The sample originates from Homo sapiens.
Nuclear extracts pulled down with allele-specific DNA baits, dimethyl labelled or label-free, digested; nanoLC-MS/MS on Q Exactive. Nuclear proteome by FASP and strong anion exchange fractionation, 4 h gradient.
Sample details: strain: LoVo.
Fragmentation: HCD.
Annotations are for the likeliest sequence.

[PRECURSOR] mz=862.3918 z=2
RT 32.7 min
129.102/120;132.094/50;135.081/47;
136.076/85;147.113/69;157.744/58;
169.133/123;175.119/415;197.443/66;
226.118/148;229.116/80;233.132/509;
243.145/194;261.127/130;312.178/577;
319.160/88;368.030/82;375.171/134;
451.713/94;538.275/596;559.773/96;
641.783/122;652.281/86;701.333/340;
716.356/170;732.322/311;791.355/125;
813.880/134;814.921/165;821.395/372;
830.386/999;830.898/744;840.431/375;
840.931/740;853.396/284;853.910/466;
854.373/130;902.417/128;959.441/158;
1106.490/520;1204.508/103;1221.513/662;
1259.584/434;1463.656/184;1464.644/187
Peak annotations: y1 175.119 | y2 312.178 | y4 538.275 | y5 701.333 | y6 830.386 | y8 1106.490 | y9 1221.513 | y11 1463.656 | b2 261.127 | b3 375.171 | a2 233.132 | precursor-H2O²⁺ 853.396 | internal NK 243.145 | immonium Y 136.076
Candidates:
1) M(ox)INKDFEEYPEHR (prob. 0.99)
Formula: C75H110N20O25S; Intensity explained: 48%; Taxon: Homo sapiens; Neutral mass: 1722.769 Da; Order not fixed by the main ion series: M1-I2, F6-E7, P10-E11